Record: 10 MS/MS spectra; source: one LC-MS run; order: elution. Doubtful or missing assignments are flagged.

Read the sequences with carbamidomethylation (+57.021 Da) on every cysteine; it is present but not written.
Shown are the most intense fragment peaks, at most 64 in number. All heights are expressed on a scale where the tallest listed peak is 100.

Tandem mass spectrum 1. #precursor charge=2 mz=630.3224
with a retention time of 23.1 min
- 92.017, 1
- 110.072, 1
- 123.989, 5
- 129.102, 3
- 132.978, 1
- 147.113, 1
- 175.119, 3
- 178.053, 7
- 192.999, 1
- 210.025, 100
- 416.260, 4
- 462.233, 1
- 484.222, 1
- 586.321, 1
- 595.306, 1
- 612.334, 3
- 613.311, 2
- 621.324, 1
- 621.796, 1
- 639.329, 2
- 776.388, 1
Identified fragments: y1 (175.119) | y5 (639.329) | b6 (621.324) | y6 (776.388) | imm(H) (110.072)
Suggested sequence: [+26.0157]-FGGPVHHQAQR
Match confidence: 35%
Other contenders: something else [65%]
Neutral mass: 1258.630 Da

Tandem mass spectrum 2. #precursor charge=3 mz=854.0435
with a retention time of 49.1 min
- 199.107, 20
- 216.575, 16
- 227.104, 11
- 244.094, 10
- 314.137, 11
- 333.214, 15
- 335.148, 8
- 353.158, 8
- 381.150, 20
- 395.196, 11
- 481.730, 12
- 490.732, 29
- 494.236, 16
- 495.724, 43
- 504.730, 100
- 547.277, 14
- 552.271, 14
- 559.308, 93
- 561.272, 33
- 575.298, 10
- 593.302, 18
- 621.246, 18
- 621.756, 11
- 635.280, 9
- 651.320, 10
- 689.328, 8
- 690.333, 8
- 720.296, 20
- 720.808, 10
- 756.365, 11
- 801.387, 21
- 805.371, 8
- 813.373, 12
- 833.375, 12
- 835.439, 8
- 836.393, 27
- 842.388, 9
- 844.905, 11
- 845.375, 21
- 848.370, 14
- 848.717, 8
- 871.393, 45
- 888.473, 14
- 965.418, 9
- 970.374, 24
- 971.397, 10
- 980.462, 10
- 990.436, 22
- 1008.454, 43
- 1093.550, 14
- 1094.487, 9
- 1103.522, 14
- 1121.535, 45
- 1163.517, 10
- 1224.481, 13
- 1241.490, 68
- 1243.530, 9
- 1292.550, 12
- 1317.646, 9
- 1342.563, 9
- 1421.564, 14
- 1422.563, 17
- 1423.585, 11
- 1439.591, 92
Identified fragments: b9 2+ (504.730) | y13 (1439.591) | y11 (1241.490) | b10 (1121.535) | b8 (871.393) | b9-H2O 2+ (495.724) | b9 (1008.454) | b10 2+ (561.272) | y8 (970.374) | b9-H2O (990.436) | y15 2+ (845.375) | internal PT (199.107) | b4 (381.150) | y13 2+ (720.296) | y11 2+ (621.246) | b6 (593.302) | y13-NH3 (1422.563) | b5 (494.236) | b10-H2O 2+ (552.271) | b10-H2O (1103.522) | precursor-NH3 3+ (848.370) | y13-H2O (1421.564) | b7 (756.365) | b3 (244.094) | a9 (980.462) | b12-H2O 2+ (651.320) | b6-H2O (575.298) | internal PSSPHE (635.280) | a4 (353.158)
Suggested sequence: EGGHIVYDHLPTPSSPHESENEE
Match confidence: 99%
Modifications: none
Calculated monoisotopic mass: 2559.1150 Da
Bonds covered: 10 of 22
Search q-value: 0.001
From protein: Arginase-2, mitochondrial (Arg2, O08691)
Neutral mass: 2559.109 Da
Cleavage: one end was not made by the enzyme

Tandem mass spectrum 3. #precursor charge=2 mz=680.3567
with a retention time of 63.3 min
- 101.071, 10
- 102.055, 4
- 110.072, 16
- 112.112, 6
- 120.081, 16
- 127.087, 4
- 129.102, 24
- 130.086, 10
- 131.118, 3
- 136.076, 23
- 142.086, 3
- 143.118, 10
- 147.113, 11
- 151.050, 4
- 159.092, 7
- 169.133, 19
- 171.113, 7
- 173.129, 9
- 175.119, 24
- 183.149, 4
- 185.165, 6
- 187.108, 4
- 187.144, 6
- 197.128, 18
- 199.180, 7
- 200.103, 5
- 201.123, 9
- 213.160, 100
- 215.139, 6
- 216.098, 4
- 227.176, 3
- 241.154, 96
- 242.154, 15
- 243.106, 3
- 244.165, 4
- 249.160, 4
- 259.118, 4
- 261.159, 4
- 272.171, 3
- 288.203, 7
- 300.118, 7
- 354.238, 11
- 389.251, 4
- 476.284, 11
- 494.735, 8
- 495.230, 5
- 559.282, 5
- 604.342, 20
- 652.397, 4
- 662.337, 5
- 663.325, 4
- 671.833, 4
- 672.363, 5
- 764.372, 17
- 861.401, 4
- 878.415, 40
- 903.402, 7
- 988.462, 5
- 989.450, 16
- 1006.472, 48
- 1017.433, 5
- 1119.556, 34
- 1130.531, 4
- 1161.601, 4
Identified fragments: a2 (213.160) | b2 (241.154) | y9 (1006.472) | y8 (878.415) | y10 (1119.556) | y1 (175.119) | y6 (604.342) | internal TI-H2O (197.128) | y7 (764.372) | y9-NH3 (989.450) | b3 (354.238) | y4 (476.284) | imm(Q) (101.071) | y9-H2O 2+ (494.735) | internal LI-CO (199.180) | y2 (288.203) | internal TI (215.139) | internal TI-CO (187.144) | y9-NH3 2+ (495.230) | y9-H2O (988.462) | y3 (389.251) | internal GAS (216.098) | internal LI (227.176)
Suggested sequence: [+26.0157]-TLIQNCGASTIR
Match confidence: 75%
Other contenders: something else [25%]
Neutral mass: 1358.699 Da

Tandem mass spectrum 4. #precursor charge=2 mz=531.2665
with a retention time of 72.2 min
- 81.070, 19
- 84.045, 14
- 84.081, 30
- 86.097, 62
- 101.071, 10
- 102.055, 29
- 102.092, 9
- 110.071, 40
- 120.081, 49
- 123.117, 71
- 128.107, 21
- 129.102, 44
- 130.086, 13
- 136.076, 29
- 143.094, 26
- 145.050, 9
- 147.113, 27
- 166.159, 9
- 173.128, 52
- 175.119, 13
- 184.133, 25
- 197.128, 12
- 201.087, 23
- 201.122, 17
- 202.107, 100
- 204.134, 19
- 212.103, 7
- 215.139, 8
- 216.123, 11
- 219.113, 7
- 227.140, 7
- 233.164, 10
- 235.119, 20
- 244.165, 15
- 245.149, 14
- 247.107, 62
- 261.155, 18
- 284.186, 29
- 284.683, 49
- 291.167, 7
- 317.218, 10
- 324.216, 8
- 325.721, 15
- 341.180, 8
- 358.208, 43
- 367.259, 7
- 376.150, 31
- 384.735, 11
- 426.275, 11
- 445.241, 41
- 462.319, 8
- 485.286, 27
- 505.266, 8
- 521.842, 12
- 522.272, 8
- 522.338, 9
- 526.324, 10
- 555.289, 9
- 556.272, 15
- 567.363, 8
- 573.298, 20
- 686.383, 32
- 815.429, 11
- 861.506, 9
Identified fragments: b2 (247.107) | imm(L/I) (86.097) | imm(F) (120.081) | y1-H2O (129.102) | y3 (358.208) | y4 (445.241) | y6 (686.383) | b3 (376.150) | imm(K-NH3) (84.081) | imm(E) (102.055) | y1 (147.113) | y5 (573.298) | y2 (261.155) | y5-NH3 (556.272) | imm(E-H2O) (84.045) | y1-NH3 (130.086) | y7 (815.429) | imm(Q) (101.071) | y5-H2O (555.289) | y3-NH3 (341.180) | a2 (219.113)
Suggested sequence: [+27.9949]-FAELQSPNK
Match confidence: 85%
Other contenders: something else [15%]
Modifications: formylation on the N-terminus
Calculated monoisotopic mass: 1060.5189 Da
Bonds covered: 7 of 8
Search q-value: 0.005
From protein: Cytosolic non-specific dipeptidase (Cndp2, Q9D1A2)
Neutral mass: 1060.518 Da

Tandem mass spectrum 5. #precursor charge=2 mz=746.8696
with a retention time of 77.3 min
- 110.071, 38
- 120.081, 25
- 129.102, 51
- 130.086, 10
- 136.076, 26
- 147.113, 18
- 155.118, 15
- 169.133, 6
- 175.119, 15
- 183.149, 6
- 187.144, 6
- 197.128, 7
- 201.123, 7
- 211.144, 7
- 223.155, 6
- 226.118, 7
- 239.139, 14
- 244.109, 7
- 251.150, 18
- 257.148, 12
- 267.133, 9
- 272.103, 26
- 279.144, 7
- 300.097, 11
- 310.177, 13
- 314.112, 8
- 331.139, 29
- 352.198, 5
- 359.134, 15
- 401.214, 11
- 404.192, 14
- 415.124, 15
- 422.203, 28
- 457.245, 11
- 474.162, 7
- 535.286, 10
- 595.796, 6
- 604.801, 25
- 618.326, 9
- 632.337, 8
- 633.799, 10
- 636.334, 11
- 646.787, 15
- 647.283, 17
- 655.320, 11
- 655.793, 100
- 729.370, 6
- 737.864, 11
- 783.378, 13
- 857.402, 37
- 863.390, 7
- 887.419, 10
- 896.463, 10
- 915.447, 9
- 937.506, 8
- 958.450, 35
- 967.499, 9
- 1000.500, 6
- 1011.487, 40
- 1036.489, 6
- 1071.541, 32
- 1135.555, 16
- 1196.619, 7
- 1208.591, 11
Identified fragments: y1-H2O (129.102) | imm(H) (110.071) | y7 (857.402) | y8 (958.450) | y9 (1071.541) | b3 (422.203) | imm(Y) (136.076) | y10 2+ (604.801) | imm(F) (120.081) | y1 (147.113) | internal IH (251.150) | b3-H2O (404.192) | y2 (310.177) | a2 (257.148) | precursor-H2O 2+ (737.864) | b5 (636.334) | y10 (1208.591) | y3 (457.245) | b4 (535.286) | y1-NH3 (130.086) | b2-H2O (267.133) | b5-H2O (618.326) | internal IH-CO (223.155) | b9 (1036.489) | y10-H2O 2+ (595.796) | internal HLT (352.198)
Suggested sequence: [+42.0106]-EIHLTPSTDFYK
Match confidence: 60%
Other contenders: something else [40%]
Neutral mass: 1491.725 Da

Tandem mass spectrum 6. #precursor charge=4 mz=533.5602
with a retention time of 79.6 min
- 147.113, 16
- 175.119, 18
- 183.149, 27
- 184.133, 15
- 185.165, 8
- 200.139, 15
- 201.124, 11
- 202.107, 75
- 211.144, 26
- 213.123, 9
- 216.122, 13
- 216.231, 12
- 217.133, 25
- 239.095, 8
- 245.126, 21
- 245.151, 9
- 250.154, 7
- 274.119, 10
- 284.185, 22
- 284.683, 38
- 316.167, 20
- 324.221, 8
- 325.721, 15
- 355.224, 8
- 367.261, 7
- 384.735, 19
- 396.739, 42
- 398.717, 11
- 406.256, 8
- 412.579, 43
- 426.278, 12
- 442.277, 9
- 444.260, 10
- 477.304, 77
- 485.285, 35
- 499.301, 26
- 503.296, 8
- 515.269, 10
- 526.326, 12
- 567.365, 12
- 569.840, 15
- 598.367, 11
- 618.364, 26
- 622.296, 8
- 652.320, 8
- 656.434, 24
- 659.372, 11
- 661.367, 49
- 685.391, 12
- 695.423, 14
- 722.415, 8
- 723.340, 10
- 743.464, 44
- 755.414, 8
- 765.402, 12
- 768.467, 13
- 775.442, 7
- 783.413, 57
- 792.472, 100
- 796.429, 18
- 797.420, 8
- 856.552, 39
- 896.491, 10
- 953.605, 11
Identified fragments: no assignments
Suggested sequence: unassigned
Neutral mass: 2130.212 Da

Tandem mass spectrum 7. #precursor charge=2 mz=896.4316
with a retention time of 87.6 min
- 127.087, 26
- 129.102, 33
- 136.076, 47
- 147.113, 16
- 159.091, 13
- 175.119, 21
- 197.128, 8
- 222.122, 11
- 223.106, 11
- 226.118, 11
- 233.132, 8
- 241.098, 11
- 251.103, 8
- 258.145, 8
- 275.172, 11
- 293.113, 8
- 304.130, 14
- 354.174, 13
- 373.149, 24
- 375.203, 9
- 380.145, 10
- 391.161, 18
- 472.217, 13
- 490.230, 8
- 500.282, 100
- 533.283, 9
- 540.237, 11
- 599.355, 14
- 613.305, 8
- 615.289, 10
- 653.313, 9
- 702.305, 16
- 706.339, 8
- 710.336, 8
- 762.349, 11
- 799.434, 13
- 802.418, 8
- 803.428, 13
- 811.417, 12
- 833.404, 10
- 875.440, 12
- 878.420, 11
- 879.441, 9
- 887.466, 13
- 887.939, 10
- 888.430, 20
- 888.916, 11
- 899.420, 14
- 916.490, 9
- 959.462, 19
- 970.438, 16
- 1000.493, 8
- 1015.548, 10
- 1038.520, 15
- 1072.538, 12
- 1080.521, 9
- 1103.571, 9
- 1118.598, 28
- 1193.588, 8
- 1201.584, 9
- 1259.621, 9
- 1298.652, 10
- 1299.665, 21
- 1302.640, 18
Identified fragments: y4 (500.282) | y1-H2O (129.102) | b3-H2O (373.149) | y8 (959.462) | b3 (391.161) | y11 (1302.640) | b6-H2O (702.305) | y1 (147.113) | b2 (304.130) | y5 (599.355) | y7 (799.434) | b4-H2O (472.217) | y9 (1072.538) | y2 (275.172) | b7 (833.404) | y10 (1201.584) | y2-NH3 (258.145) | b4 (490.230)
Suggested sequence: [+42.0106]-FNSVTELCAEVPQQK
Match confidence: 85%
Other contenders: something else [15%]
Modifications: acetylation on the N-terminus
Calculated monoisotopic mass: 1790.8509 Da
Bonds covered: 11 of 14
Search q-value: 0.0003
From protein: Polypeptide N-acetylgalactosaminyltransferase 4 (Galnt4, O08832)
Neutral mass: 1790.849 Da

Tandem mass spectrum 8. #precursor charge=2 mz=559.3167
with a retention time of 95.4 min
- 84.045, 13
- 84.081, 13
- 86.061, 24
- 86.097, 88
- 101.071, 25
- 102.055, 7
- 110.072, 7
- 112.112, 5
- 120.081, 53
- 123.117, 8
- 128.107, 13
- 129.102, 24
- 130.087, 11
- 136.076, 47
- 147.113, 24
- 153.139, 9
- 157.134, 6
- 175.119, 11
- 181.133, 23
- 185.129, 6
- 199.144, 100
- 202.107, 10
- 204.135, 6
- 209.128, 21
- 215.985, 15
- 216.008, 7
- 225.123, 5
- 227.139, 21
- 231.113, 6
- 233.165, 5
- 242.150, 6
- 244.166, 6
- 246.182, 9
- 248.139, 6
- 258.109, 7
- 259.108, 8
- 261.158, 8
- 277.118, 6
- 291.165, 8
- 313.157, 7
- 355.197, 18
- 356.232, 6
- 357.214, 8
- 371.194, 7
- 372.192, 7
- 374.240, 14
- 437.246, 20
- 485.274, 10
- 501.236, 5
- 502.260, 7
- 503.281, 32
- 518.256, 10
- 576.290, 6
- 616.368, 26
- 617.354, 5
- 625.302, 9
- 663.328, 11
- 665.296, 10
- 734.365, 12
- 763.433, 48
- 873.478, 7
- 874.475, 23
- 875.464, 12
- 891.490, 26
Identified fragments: a2 (199.144) | imm(L/I) (86.097) | imm(F) (120.081) | y6 (763.433) | y4 (503.281) | y5 (616.368) | y7 (891.490) | imm(Q) (101.071) | y1-H2O (129.102) | y1 (147.113) | a1 (86.061) | b2 (227.139) | b2-H2O (209.128) | y7-H2O 2+ (437.246) | b3 (355.197) | y3 (374.240) | imm(E-H2O) (84.045) | imm(K-NH3) (84.081) | y1-NH3 (130.087) | internal QFLE (518.256) | y4-H2O (485.274) | y2 (246.182) | internal FL (261.158) | y3-NH3 (357.214) | imm(E) (102.055) | y7-H2O (873.478) | internal EQ (258.109) | internal LEQ (371.194) | b4 (502.260) | internal LQ (242.150) | internal FL-CO (233.165)
Suggested sequence: [+42.0106]-ALQFLEQVK
Match confidence: 85%
Other contenders: something else [15%]
Modifications: acetylation on the N-terminus
Calculated monoisotopic mass: 1116.6179 Da
Bonds covered: 7 of 8
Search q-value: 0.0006
From protein: T-complex protein 1 subunit zeta (Cct6a, P80317)
Neutral mass: 1116.619 Da

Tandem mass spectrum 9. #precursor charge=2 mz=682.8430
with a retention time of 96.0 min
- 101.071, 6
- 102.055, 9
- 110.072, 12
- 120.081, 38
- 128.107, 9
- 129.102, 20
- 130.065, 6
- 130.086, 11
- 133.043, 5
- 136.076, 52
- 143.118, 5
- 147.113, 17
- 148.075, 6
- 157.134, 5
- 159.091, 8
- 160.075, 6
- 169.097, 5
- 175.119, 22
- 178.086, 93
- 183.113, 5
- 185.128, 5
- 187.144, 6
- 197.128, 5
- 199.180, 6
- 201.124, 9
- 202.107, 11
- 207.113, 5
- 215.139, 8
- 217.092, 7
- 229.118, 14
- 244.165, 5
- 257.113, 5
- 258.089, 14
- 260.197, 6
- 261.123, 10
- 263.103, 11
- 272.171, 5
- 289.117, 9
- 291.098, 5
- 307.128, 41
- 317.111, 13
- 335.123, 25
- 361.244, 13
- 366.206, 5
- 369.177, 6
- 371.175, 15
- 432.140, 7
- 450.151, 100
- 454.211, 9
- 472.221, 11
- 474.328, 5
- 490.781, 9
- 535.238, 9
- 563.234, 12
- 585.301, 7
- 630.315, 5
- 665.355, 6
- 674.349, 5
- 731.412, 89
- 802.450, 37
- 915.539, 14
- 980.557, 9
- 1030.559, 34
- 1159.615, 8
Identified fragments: b3 (450.151) | a1 (178.086) | y6 (731.412) | imm(Y) (136.076) | a2 (307.128) | y7 (802.450) | y9 (1030.559) | b2 (335.123) | y1-H2O (129.102) | y1 (147.113) | internal PCI (371.175) | y8 (915.539) | internal PC (258.089) | internal DL (229.118) | y3 (361.244) | b2-H2O (317.111) | b4 (563.234) | internal PCIT (472.221) | y1-NH3 (130.086) | internal DL-CO (201.124) | a4 (535.238) | imm(E) (102.055) | internal IT (215.139) | b3-H2O (432.140) | internal PCITL (585.301) | internal IT-CO (187.144) | y2 (260.197) | y6 2+ (366.206) | imm(C(cam)) (133.043) | y4 (474.328) | internal LA (185.128) | internal LA-CO (157.134) | internal AP (169.097) | internal IT-H2O (197.128)
Suggested sequence: [+42.0106]-YEDLAPCITLK
Match confidence: 85%
Other contenders: something else [15%]
Modifications: acetylation on the N-terminus
Calculated monoisotopic mass: 1363.6694 Da
Bonds covered: 8 of 10
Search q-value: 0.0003
From protein: Tripeptidyl-peptidase 2 (Tpp2, Q64514)
Neutral mass: 1363.671 Da

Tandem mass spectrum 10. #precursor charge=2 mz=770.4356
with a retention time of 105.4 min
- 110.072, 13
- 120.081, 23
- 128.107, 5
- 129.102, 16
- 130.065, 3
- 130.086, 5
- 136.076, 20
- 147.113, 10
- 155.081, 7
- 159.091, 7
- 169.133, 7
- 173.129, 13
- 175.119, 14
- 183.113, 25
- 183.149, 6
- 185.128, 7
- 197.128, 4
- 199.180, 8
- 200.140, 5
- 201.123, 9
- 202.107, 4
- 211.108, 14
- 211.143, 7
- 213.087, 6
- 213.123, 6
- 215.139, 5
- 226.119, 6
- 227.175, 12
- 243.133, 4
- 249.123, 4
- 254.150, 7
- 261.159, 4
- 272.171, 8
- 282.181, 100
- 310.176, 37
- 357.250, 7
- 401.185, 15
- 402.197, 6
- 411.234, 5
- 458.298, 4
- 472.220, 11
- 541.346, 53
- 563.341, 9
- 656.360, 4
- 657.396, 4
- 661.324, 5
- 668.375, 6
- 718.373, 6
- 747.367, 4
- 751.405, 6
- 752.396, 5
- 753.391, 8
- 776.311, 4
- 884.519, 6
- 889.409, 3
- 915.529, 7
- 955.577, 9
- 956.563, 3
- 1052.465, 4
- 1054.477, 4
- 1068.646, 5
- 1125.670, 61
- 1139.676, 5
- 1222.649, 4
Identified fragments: b4 (401.185) | y1 (175.119) | b5 (472.220) | y8 (955.577) | b3 (254.150) | b2 (155.081) | y7 (884.519) | y10 (1139.676) | y9 (1068.646) | y5 (657.396)
Suggested sequence: [+26.0157]-AGVM[+15.9949]ALANLLQIQR
Match confidence: 40%
Other contenders: something else [60%]
Neutral mass: 1538.857 Da

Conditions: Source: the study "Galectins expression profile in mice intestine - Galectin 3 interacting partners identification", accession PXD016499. Sample: Mus musculus. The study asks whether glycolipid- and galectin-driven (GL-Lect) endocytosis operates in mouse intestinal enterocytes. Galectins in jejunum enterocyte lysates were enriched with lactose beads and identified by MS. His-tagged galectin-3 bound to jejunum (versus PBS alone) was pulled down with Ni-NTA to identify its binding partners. Experimental condition: strain: C57BL/6; material: jejunum enterocytes. Protease used: trypsin. The data were collected using HCD fragmentation.